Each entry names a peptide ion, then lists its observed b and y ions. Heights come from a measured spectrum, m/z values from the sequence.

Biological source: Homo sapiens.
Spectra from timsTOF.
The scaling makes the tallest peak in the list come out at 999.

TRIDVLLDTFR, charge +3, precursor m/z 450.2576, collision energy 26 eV
[258.156:560] = b2
[322.187:105] = y2
[371.240:497] = b3
[423.235:698] = y3
[486.267:602] = b4
[538.262:519] = y4
[585.336:999] = b5
[651.346:577] = y5
[698.420:635] = b6
[764.430:171] = y6
[811.504:368] = b7
[926.531:385] = b8

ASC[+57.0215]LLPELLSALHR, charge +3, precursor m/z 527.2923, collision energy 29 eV
[319.107:370] = b3
[425.262:552] = y3
[432.191:223] = b4
[496.299:917] = y4
[518.301:999] = y9^2
[583.331:382] = y5
[631.385:723] = y11^2
[696.415:341] = y6
[809.499:382] = y7
[938.542:400] = y8

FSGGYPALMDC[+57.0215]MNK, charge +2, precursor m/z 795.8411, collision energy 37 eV
[235.108:285] = b2
[261.156:344] = y2
[292.129:369] = b3
[349.151:162] = b4
[392.196:546] = y3
[512.214:689] = b5
[552.227:226] = y4
[609.267:546] = b6
[667.254:792] = y5
[680.304:379] = b7
[793.388:394] = b8
[798.294:704] = y6
[911.378:502] = y7
[924.428:182] = b9
[982.415:468] = y8
[1039.455:384] = b10
[1079.468:999] = y9
[1199.486:217] = b11
[1242.532:340] = y10
[1330.526:162] = b12
[1356.574:507] = y12
[1443.607:280] = y13
[1444.569:192] = b13

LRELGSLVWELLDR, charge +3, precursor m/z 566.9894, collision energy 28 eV
[403.230:413] = y3
[416.222:999] = y6^2
[516.314:870] = y4
[569.341:379] = b5
[645.357:844] = y5
[656.373:956] = b6
[769.457:775] = b7
[831.436:818] = y6
[868.525:542] = b8
[930.504:482] = y7
[1054.604:379] = b9
[1183.647:319] = b10

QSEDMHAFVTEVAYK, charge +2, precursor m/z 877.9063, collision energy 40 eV
[345.140:885] = b3
[460.167:999] = b4
[480.282:607] = y4
[728.267:683] = b6
[809.440:594] = y7
[956.509:645] = y8
[1027.546:493] = y9
[1045.441:379] = b9
[1164.605:607] = y10

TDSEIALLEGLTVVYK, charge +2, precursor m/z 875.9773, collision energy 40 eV
[217.082:160] = b2
[304.114:366] = b3
[310.176:108] = y2
[409.245:367] = y3
[433.157:999] = b4
[508.313:184] = y4
[546.241:181] = b5
[609.361:55] = y5
[617.278:50] = b6
[722.445:264] = y6
[730.362:235] = b7
[779.466:61] = y7
[843.446:103] = b8
[908.509:385] = y8
[972.488:140] = b9
[1021.593:571] = y9
[1029.510:77] = b10
[1134.677:225] = y10
[1142.594:174] = b11
[1205.714:473] = y11
[1243.642:111] = b12
[1318.798:71] = y12
[1342.710:68] = b13
[1441.778:112] = b14

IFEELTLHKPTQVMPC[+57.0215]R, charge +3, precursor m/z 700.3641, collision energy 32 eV
[261.160:459] = b2
[282.125:391] = y4^2
[390.202:748] = b3
[432.202:391] = y3
[494.739:405] = y8^2
[519.245:367] = b4
[558.786:729] = y9^2
[563.243:652] = y4
[627.316:555] = y10^2
[632.329:290] = b5
[662.311:299] = y5
[683.858:512] = y11^2
[719.390:150] = b12^2
[733.377:222] = b6
[734.382:647] = y12^2
[790.370:473] = y6
[790.924:405] = y13^2
[846.461:420] = b7
[855.445:704] = y14^2
[891.418:280] = y7
[919.966:999] = y15^2
[983.520:251] = b8
[988.470:700] = y8
[993.500:922] = y16^2
[1111.615:121] = b9
[1116.565:430] = y9

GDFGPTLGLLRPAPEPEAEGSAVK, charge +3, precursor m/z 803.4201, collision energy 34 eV
[320.124:241] = b3
[377.146:283] = b4
[557.275:215] = y11^2
[564.314:370] = b11^2
[575.246:189] = b6
[590.314:181] = y6
[641.320:426] = y13^2
[648.359:535] = b13^2
[661.352:215] = y7
[688.330:407] = b7
[719.370:596] = y14^2
[745.352:204] = b8
[761.407:426] = b15^2
[775.912:362] = y15^2
[858.436:132] = b9
[860.965:879] = y17^2
[887.447:211] = y9
[917.507:452] = y18^2
[968.031:234] = y19^2
[1016.557:999] = y20^2
[1045.068:302] = y21^2
[1046.521:211] = b21^2
[1113.542:207] = y11
[1118.602:271] = y22^2
[1295.711:102] = b13

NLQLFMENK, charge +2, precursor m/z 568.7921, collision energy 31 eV
[228.134:290] = b2
[261.156:136] = y2
[356.193:370] = b3
[390.198:308] = y3
[469.277:440] = b4
[521.239:766] = y4
[668.307:999] = y5
[781.391:427] = y6
[909.450:568] = y7
[1022.534:202] = y8

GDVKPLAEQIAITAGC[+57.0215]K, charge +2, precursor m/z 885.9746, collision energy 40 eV
[307.143:559] = y2
[364.165:440] = y3
[400.219:769] = b4
[536.250:709] = y5
[610.356:599] = b6
[649.334:869] = y6
[681.393:999] = b7
[720.371:440] = y7
[810.436:370] = b8
[833.455:440] = y8
[961.514:440] = y9
[1051.578:859] = b10
[1090.556:599] = y10
[1161.593:719] = y11
[1235.699:579] = b12
[1371.730:999] = y13
[1464.806:380] = b15
[1499.825:350] = y14

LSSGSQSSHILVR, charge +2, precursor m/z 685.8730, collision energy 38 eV
[274.187:915] = y2
[387.271:830] = y3
[432.209:190] = b5
[500.355:457] = y4
[560.267:190] = b6
[637.414:394] = y5
[647.299:591] = b7
[724.446:338] = y6
[811.478:619] = y7
[871.390:999] = b9
[939.537:394] = y8
[984.474:204] = b10
[1026.569:211] = y9
[1083.591:394] = y10
[1170.623:380] = y11
[1196.627:535] = b12
[1257.655:563] = y12

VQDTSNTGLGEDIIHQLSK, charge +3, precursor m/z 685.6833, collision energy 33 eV
[228.134:393] = b2
[234.145:301] = y2
[343.161:543] = b3
[347.229:171] = y3
[363.219:380] = y6^2
[419.761:464] = y7^2
[444.209:999] = b4
[475.287:451] = y4
[531.241:322] = b5
[541.796:531] = y9^2
[570.306:464] = y10^2
[612.346:581] = y5
[626.848:289] = y11^2
[645.284:297] = b6
[655.359:639] = y12^2
[705.883:259] = y13^2
[725.430:602] = y6
[762.904:426] = y14^2
[806.420:426] = y15^2
[838.515:263] = y7
[856.944:519] = y16^2
[911.453:376] = b17^2
[914.458:556] = y17^2
[916.437:171] = b9
[953.541:372] = y8
[978.487:289] = y18^2
[1082.584:213] = y9
[1102.501:259] = b11
[1139.605:163] = y10
[1252.690:238] = y11
[1309.711:146] = y12
[1410.759:113] = y13

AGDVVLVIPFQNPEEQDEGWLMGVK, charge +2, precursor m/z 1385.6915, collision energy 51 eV
[303.203:660] = y3
[547.327:686] = y5
[555.314:817] = b6
[654.382:374] = b7
[767.466:782] = b8
[790.428:999] = y7
[1291.599:886] = y11

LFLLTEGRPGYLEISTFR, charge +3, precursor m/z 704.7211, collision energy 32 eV
[261.160:580] = b2
[374.244:599] = b3
[433.243:263] = y7^2
[465.774:648] = b8^2
[487.328:385] = b4
[510.267:356] = y4
[588.376:288] = b5
[623.351:419] = y5
[698.373:531] = y12^2
[717.418:346] = b6
[752.394:414] = y6
[762.894:234] = y13^2
[813.418:999] = y14^2
[865.478:151] = y7
[869.960:512] = y15^2
[895.988:414] = b16^2
[926.502:482] = y16^2
[930.541:346] = b8
[1000.036:639] = y17^2
[1085.563:151] = y9
[1182.615:224] = y10